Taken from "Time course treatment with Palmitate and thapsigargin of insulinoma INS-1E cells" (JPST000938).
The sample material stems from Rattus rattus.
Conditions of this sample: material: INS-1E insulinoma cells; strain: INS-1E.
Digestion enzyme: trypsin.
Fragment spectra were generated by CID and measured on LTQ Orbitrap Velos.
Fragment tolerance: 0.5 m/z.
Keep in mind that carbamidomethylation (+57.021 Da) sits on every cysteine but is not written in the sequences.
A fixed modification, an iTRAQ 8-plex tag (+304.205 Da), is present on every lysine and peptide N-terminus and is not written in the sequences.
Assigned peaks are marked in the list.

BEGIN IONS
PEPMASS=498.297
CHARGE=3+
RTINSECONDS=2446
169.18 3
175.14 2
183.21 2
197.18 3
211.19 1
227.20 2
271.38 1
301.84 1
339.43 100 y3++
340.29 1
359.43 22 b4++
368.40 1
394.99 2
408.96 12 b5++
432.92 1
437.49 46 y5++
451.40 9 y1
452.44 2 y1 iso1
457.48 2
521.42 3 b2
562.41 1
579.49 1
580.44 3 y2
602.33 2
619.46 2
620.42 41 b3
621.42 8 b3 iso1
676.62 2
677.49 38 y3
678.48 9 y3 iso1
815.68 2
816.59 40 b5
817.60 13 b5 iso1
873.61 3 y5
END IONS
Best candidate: DTVPVPEK
Est. probability: 99%
Alternatives: none in contention
Chemical formula: C53[13C]14H113N15[15N]2O20
Share of listed intensity explained: 91%
Backbone bonds with an ion: 6 of 7
Source protein: Protein CMSS1 (Cmss1, Q5FVR6)
Position in protein: 37-44